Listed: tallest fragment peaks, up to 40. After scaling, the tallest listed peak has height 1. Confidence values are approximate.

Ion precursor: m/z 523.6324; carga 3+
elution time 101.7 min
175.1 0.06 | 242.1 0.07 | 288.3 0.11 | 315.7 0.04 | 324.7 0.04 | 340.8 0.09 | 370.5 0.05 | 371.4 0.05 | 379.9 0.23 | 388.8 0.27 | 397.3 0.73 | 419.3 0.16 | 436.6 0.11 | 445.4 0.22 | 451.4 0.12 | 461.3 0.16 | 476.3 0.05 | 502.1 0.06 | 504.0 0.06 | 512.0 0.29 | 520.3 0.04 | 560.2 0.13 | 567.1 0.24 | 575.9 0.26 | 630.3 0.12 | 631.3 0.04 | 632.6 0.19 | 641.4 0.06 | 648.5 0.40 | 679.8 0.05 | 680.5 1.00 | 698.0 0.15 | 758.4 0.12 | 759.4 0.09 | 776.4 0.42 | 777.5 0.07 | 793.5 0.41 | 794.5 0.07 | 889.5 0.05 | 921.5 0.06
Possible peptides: {"(+304.21)-DFLLQQTMLR": "almost certain, 99%"}
Elemental formula: C64[13C]7H118N16[15N]2O19S | Bonds covered: 8 of 9 | Organism: Mus musculus
Fragment assignments: y1 = 175.1; y2 = 288.3; y3 = 419.3; y4 = 520.3; y5 = 648.5; y5++ = 324.7; y6 = 776.4; y6++ = 388.8; y7 = 889.5; y7++ = 445.4; y8++ = 502.1; b3 = 680.5; b3++ = 340.8; b4 = 793.5; b4++ = 397.3; b5 = 921.5; b5++ = 461.3; b8++ = 641.4; b9++ = 698.0; y5-H2O = 630.3; y5-H2O++ = 315.7; y6-H2O++ = 379.9; y7-H2O++ = 436.6; b8-H2O++ = 632.6; y5-H2O 13C = 631.3; y6 13C = 777.5; b4 13C = 794.5

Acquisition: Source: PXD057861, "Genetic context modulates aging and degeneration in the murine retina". The origin of the sample is Mus musculus. Conditions of this sample: material: retina; mixed conditions: nine mouse strains at 4, 12 and 18 months, both sexes, plus pooled carrier channel. The proteins underwent trypsin digestion. The spectra come from Orbitrap Eclipse, and fragmentation was by CID. MS2 resolution: low (0.5 m/z tolerance).